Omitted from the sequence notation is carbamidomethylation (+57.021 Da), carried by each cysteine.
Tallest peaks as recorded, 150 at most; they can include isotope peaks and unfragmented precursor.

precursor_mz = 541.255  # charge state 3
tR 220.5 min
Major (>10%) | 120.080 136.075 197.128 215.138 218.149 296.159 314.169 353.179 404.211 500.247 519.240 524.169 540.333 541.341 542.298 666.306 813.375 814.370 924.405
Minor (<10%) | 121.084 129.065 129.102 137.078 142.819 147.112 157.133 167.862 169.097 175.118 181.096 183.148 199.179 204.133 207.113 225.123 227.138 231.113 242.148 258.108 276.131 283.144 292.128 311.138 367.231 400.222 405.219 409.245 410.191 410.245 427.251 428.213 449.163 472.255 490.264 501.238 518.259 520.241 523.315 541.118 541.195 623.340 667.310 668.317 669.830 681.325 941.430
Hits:
#1 ELAGFYQFFDGEAK: secure
Modified residues: none; Elemental formula: C77H104N16O23; Calculated mass: 1620.7460 Da; Intensity explained: 62%; Bond coverage: 9 of 13; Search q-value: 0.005; Neutral mass: 1620.743 Da; Order taken from the database: E1-A3, G4-F5, G11-E12
Ions assigned: 120.080 immonium F | 121.084 immonium F 13C | 129.065 int AG | 129.102 y1-H2O | 136.075 immonium Y | 137.078 immonium Y 13C | 147.112 y1 | 215.138 a2 | 218.149 y2 | 225.123 b2-H2O | 242.148 int LAG | 258.108 int GEA | 276.131 int QF | 283.144 int FY-CO | 292.128 int YQ | 296.159 b3-H2O | 311.138 int FY | 314.169 b3 | 353.179 b4-H2O | 404.211 y4 | 449.163 int FDGE | 490.264 a5 | 500.247 b5-H2O | 518.259 b5 | 519.240 y5 | 520.241 y5 13C | 666.306 y6 | 667.310 y6 13C | 668.317 y6 13C2 | 681.325 b6 | 813.375 y7 | 924.405 y8-NH3 | 941.430 y8

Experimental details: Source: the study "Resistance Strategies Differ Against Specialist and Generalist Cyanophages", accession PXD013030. Sample details: organism: Synechococcus; treatment: cyanophage infection. Cleaved with trypsin. The instrument in this experiment was Q Exactive; ions were fragmented by HCD.